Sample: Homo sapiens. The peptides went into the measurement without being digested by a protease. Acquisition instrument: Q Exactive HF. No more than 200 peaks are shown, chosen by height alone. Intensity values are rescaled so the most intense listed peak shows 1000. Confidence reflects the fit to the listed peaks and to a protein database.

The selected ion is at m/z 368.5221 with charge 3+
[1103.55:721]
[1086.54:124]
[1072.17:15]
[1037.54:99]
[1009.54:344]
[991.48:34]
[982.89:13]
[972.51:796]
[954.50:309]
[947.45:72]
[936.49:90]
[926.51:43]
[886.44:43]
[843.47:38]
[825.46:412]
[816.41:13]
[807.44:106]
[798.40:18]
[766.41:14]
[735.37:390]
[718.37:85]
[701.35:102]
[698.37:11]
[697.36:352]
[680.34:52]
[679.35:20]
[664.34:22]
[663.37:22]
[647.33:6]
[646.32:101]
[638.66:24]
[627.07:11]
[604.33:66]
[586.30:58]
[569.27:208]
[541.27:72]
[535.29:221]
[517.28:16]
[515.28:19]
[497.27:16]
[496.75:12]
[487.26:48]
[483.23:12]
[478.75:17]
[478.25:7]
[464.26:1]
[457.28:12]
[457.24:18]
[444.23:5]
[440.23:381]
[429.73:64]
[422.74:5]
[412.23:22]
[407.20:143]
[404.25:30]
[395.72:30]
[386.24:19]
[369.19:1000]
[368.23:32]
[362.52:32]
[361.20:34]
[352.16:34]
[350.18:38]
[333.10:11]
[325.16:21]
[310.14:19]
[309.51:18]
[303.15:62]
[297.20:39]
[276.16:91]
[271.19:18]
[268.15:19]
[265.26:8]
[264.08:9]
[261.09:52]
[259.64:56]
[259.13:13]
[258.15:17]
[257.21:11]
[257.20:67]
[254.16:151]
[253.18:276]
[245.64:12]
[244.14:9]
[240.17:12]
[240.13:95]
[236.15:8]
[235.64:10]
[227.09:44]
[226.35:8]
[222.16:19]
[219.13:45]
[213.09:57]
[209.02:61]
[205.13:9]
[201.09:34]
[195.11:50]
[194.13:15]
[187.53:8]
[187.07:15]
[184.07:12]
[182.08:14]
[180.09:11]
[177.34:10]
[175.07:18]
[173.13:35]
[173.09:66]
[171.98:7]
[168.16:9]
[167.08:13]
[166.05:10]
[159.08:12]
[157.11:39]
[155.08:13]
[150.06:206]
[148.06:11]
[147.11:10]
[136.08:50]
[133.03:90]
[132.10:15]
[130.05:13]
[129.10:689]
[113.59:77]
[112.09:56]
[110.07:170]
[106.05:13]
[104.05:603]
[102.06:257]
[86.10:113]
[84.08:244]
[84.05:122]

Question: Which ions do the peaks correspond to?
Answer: imm. E-H2O 84.05, imm. K-NH3 84.08, imm. E 102.06, imm. M 104.05, imm. R-NH3 112.09, y1 150.06, b2-H2O 236.15, b2 254.16, y4-NH3++ 259.64, y2-H2O 261.09, y4++ 268.15, b3-NH3 352.16, precursor-H2O+++ 362.52, int. EKK-H2O 368.23, int. EKK 386.24, y3 407.20, a4 412.23, b4 440.23, int. AEKK 457.28, int. EKKE 515.28, y4-H2O 517.28, y4 535.29, a5 541.27, b5 569.27, y5-H2O 646.32, y5-H2O iso1 647.33, y5 664.34, b6-H2O 679.35, b6-NH3 680.34, b6 697.36, b6 iso1 698.37, y6 735.37, b7-H2O 807.44, b7 825.46, a8 926.51, b8-H2O 936.49, y8 947.45, b8 954.50, precursor 1103.55

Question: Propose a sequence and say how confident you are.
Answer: RPDAEKKEM, probability 0.99

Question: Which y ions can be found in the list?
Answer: y1, y3, y4, y5, y6 and y8.

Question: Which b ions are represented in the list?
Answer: b2, b4, b5, b6, b7 and b8.

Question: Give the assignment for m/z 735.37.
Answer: That peak, m/z 735.37, is y6: the last 6 residues (AEKKEM), charge 1+.